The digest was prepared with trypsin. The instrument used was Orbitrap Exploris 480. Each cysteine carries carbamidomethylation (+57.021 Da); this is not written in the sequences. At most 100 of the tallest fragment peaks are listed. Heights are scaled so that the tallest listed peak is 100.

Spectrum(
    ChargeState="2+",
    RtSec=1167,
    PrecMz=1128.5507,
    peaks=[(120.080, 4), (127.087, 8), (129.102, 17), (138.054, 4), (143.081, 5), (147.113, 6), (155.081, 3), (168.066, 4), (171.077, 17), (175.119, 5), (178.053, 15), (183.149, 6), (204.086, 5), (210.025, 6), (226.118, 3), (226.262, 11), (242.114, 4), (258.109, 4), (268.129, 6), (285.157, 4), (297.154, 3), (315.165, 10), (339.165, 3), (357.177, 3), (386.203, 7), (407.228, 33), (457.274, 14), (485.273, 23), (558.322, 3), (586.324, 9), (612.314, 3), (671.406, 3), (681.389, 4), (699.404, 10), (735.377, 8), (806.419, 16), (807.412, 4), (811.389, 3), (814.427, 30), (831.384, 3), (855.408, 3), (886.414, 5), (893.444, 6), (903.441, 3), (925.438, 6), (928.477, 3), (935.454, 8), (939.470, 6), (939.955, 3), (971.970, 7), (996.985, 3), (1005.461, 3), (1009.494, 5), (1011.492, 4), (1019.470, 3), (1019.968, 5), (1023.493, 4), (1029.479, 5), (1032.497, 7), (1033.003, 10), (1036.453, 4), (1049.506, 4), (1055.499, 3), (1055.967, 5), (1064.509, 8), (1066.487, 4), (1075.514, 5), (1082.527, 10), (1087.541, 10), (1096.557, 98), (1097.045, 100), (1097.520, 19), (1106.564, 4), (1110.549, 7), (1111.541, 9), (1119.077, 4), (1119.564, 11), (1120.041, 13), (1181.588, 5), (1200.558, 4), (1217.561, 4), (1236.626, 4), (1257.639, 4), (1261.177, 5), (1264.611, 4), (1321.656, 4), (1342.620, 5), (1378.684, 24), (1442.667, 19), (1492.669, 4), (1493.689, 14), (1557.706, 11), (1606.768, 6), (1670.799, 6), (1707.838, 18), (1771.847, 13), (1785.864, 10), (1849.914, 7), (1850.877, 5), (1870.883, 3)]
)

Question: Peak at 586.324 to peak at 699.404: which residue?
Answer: The distance between the peaks is 113.080, which fits the residue mass of leucine or isoleucine (L/I), 113.084.

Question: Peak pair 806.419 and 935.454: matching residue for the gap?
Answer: For a gap of 129.035, the match is glutamate (E), with residue mass 129.043.

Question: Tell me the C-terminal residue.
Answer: Lysine, written K.

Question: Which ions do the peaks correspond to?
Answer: 147.113 = y1; 407.228 = y3; 735.377 = y6; 806.419 = y7; 935.454 = y8; 1082.527 = y9; 1181.588 = y10; 1442.667 = y13; 1557.706 = y14; 1670.799 = y15; 1771.847 = y16; 886.414 = y16^2; 1870.883 = y17; 1064.509 = y20^2; 315.165 = b3; 386.203 = b4; 485.273 = b5; 586.324 = b6; 699.404 = b7; 814.427 = b8; 928.477 = b10; 1075.514 = b11; 1321.656 = b13; 925.438 = b18^2; 1055.499 = b20^2; 129.102 = y1-H2O; 1378.684 = y13-CH4SO; 1707.838 = y16-CH4SO; 1019.968 = y19-H2O^2; 297.154 = b3-H2O; 681.389 = b7-H2O; 457.274 = a5; 558.322 = a6; 671.406 = a7; 1096.557 = precursor-CH4SO^2; 1119.564 = precursor-H2O^2; 1120.041 = precursor-NH3^2; 258.109 = int. ADA; 357.177 = int. ADAV; 120.080 = imm(F)

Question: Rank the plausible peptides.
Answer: KADAVTLDGGM(+15.99)VFEAGRDPYK, probability 99%

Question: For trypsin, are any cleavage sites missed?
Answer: 2 found, after K1 and R17.

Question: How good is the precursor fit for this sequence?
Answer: The theoretical m/z is 1128.5519, which gives an error of -1.1 ppm.

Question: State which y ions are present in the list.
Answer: y1, y3, y6, y7, y8, y9, y10, y13, y14, y15, y16, y17 and y20.

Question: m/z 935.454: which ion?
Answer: m/z 935.454 is assigned as y8, that is, the last 8 residues (EAGRDPYK), charge 1+.